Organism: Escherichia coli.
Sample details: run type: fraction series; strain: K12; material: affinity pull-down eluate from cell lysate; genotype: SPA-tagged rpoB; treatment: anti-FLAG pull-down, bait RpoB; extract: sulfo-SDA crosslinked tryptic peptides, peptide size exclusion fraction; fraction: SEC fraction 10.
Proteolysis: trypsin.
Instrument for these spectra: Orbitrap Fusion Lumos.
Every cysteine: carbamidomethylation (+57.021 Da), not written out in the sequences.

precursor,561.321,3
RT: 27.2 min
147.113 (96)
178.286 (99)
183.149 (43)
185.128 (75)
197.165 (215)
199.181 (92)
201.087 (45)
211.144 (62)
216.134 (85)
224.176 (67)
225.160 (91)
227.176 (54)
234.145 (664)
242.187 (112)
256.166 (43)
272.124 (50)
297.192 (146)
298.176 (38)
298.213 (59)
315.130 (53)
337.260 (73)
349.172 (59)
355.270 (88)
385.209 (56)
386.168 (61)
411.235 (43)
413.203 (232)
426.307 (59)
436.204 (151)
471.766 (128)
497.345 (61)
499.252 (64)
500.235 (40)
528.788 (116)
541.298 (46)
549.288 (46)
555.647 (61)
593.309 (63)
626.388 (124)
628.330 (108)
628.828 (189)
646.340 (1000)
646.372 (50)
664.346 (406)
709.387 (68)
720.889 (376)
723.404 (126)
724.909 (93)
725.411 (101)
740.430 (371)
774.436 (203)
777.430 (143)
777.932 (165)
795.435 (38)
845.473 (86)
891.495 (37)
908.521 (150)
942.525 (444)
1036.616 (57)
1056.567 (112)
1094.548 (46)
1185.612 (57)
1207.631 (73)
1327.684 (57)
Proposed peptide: KLIAAENPAKPLSDSK - high
Theoretical neutral mass: 1680.9410 Da
Share of listed intensity explained: 92%
Bonds covered: 15 of 15
From protein: RNA polymerase sigma-54 factor (rpoN, P24255)
Position in protein: 426-441
Precursor neutral mass: 1680.941 Da
Residues whose order the peaks leave open: none
Ions assigned: 147.113 (y1) | 234.145 (y2) | 349.172 (y3) | 436.204 (y4) | 549.288 (y5) | 646.340 (y6) | 774.436 (y7) | 845.473 (y8) | 942.525 (y9) | 471.766 (y9^2) | 1056.567 (y10) | 528.788 (y10^2) | 1185.612 (y11) | 593.309 (y11^2) | 628.828 (y12^2) | 1327.684 (y13) | 664.346 (y13^2) | 720.889 (y14^2) | 777.430 (y15^2) | 242.187 (b2) | 355.270 (b3) | 426.307 (b4) | 497.345 (b5) | 626.388 (b6) | 740.430 (b7) | 908.521 (b9) | 1036.616 (b10) | 724.909 (b14^2) | 216.134 (y2-H2O) | 628.330 (y6-H2O) | 224.176 (b2-H2O) | 225.160 (b2-NH3) | 337.260 (b3-H2O) | 723.404 (b7-NH3) | 891.495 (b9-NH3) | 555.647 (prec-NH3^3) | 183.149 (internal PL-CO) | 185.128 (internal IA) | 199.181 (internal LI-CO) | 201.087 (internal AE) | 211.144 (internal PL) | 227.176 (internal LI) | 256.166 (internal IAA) | 272.124 (internal AAE) | 297.192 (internal PAK) | 298.176 (internal PLS) | 298.213 (internal LIA) | 315.130 (internal AEN) | 385.209 (internal IAAE) | 386.168 (internal AAEN) | 411.235 (internal NPAK) | 413.203 (internal PLSD) | 500.235 (internal PLSDS) | 725.411 (b14^2 M+1) | 777.932 (y15^2 M+1)